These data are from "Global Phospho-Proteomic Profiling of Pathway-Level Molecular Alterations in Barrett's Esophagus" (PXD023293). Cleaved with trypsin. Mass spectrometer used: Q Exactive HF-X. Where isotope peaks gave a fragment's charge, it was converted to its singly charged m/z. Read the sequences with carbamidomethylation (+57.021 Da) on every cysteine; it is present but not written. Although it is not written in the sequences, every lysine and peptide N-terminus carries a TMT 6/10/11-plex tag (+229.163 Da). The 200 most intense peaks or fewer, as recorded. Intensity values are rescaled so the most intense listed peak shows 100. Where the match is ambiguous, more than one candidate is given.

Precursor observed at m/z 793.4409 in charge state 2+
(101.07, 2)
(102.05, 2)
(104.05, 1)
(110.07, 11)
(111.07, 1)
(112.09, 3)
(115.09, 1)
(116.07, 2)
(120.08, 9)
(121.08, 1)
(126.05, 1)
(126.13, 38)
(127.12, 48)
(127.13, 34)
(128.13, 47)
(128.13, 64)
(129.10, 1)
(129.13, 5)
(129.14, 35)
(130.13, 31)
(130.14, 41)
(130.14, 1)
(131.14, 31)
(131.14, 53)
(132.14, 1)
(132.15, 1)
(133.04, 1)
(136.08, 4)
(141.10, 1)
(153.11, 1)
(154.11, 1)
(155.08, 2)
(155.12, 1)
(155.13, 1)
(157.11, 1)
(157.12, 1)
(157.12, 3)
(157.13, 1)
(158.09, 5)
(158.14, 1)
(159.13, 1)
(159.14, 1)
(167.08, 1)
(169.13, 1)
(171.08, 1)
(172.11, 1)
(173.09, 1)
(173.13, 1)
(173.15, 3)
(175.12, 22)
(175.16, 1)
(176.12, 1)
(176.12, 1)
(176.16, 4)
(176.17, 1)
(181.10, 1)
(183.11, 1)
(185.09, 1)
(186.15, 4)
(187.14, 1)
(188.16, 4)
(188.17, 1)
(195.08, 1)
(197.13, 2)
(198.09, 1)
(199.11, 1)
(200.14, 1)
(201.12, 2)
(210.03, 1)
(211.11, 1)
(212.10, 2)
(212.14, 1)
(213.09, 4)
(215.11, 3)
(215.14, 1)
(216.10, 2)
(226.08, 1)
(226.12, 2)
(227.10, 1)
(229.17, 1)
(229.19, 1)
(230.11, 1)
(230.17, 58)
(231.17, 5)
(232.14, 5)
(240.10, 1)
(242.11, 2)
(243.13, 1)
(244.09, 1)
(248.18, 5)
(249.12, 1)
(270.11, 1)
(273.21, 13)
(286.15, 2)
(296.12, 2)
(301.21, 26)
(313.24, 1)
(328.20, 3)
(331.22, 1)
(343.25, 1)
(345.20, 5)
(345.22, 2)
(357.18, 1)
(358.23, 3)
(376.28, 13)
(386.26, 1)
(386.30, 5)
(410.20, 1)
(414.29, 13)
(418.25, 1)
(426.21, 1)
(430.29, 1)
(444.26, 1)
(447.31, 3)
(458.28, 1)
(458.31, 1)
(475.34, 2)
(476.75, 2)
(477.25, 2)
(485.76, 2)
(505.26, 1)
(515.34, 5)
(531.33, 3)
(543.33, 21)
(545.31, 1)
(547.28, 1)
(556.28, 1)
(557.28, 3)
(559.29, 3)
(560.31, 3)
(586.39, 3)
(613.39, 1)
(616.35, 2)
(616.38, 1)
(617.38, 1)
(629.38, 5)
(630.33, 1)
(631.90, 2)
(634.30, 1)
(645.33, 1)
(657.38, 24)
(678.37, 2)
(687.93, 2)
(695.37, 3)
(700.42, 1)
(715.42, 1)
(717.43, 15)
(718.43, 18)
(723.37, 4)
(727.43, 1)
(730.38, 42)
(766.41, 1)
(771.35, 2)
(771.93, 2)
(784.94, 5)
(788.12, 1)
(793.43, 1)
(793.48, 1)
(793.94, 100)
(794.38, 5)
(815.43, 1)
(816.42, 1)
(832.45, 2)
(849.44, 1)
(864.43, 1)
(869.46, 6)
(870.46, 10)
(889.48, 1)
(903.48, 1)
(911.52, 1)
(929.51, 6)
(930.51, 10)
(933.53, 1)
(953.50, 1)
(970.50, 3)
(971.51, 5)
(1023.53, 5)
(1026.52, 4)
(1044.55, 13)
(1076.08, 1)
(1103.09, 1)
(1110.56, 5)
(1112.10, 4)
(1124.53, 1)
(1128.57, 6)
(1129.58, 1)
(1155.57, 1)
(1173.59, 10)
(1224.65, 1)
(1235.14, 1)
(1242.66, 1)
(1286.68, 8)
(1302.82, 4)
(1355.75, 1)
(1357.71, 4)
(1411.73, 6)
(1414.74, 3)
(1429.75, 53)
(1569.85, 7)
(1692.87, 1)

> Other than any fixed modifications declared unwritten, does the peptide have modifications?
None.

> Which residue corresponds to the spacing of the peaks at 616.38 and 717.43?
The peaks are 101.05 apart, matching threonine (T) with residue mass 101.05.

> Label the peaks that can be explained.
175.12 [y1 +R], 232.14 [y2 +G], 345.22 [y3 +L], 458.31 [y4 +L], 616.38 [y6 +AS], 717.43 [y7 +T], 832.45 [y8 +D], 929.51 [y9 +P], 301.21 [b1 +A], 414.29 [b2 +L], 543.33 [b3 +E], 657.38 [b4 +N], 869.46 [b6 +PD], 970.50 [b7 +T], 1128.57 [b9 +AS], 157.11 [y1-H2O], 158.09 [y1-NH3], 215.11 [y2-NH3], 328.20 [y3-NH3], 815.43 [y8-NH3], 1026.52 [y10-NH3], 1155.57 [y11-NH3], 1023.53 [b8-H2O], 1110.56 [b9-H2O], 273.21 [a1], 386.30 [a2], 515.34 [a3], 629.38 [a4], 357.18 [LEN internal], 102.05 [E immonium], 112.09 [R-NH3 immonium], 230.17 [whole tag], 126.13 [reporter ion], 127.12 [reporter ion], 127.13 [reporter ion], 128.13 [reporter ion], 128.13 [reporter ion], 129.13 [reporter ion], 129.14 [reporter ion], 130.13 [reporter ion], 130.14 [reporter ion], 130.14 [reporter ion], 131.14 [reporter ion], 131.14 [reporter ion], 132.14 [reporter ion 13C], 132.15 [reporter ion 13C], 176.12 [y1 13C], 231.17 [whole tag 13C], 1129.58 [b9 13C]

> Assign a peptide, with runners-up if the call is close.
1) ALENPDTASLLGR - 99%

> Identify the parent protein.
Tyrosine-protein phosphatase non-receptor type 23 (PTPN23, Q9H3S7), residues 220 to 232.

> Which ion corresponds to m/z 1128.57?
m/z 1128.57 is labelled b9, which refers to the first 9 residues (ALENPDTAS), charge 1+.